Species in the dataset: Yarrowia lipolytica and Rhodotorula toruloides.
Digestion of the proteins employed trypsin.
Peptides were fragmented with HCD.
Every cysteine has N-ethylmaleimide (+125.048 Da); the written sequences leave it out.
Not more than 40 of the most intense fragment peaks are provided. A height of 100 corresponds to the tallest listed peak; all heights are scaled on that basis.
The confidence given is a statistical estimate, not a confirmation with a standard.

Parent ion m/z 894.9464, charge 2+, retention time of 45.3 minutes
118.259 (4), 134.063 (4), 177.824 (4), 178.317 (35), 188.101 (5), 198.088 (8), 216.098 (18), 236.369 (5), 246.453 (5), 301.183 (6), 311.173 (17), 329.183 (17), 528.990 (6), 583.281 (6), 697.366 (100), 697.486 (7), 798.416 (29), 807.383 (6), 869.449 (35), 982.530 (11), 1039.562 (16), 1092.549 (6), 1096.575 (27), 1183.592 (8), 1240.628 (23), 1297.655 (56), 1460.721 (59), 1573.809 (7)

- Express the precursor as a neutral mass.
  1787.878 Da, the result of (m/z minus 1.00728) times 2.

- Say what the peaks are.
  188.10 a2, 198.09 b2-H2O, 216.10 b2, 301.18 a3, 311.17 b3-H2O, 329.18 b3, 583.28 y5-NH3, 697.37 y6, 798.42 y7, 869.45 y8, 982.53 y9, 1039.56 y10, 1092.55 b12, 1096.58 y11, 1183.59 y12, 1240.63 y13, 1297.66 y14, 1460.72 y15, 1573.81 y16

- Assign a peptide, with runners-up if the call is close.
  * NTIYGGSGGLATPPQAER	high, 99%

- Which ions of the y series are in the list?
  y6, y7, y8, y9, y10, y11, y12, y13, y14, y15 and y16.

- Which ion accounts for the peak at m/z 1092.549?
  Peak m/z 1092.549 -> b12: the first 12 residues (NTIYGGSGGLAT), charge 1+.